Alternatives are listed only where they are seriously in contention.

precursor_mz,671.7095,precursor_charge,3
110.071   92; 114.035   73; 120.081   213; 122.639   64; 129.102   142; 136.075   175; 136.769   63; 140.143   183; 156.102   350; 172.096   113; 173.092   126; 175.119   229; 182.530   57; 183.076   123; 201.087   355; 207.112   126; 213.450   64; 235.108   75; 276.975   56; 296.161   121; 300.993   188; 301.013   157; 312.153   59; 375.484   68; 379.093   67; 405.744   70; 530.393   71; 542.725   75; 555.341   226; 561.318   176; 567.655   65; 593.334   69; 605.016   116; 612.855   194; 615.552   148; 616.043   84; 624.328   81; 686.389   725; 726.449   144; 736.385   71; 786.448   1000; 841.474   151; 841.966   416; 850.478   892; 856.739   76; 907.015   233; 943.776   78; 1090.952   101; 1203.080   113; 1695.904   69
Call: EAIQK(lac)FDNLRPLIVER (0.90)
Chemical formula: C90H149N25O27
Matched intensity: 61%
Cleavages seen: 8 of 15
Precursor neutral mass: 2012.107 Da
Order not fixed by the main ion series: E1-A2, N8-R10, P11-E15
Fragment assignments: [(120.08, "F immonium"), (173.09, "a2"), (175.12, "y1"), (183.08, "b2-H2O"), (201.09, "b2"), (296.16, "b3-H2O"), (555.34, "y9++"), (605.02, "y14+++"), (612.86, "y10++"), (624.33, "b5-H2O"), (686.39, "y11++"), (726.45, "y6"), (786.45, "y12++"), (841.47, "y13-H2O++"), (841.97, "y13-NH3++"), (850.48, "y13++"), (907.02, "y14++")]

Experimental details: The sample analysed here came from Frankliniella sp. BIOUG14947-G11. The sample: material: whole insect; extract: anti-lactyllysine immunoaffinity enrichment. The digestion used trypsin. Instrument used: Q Exactive HF. Fragmentation used: HCD.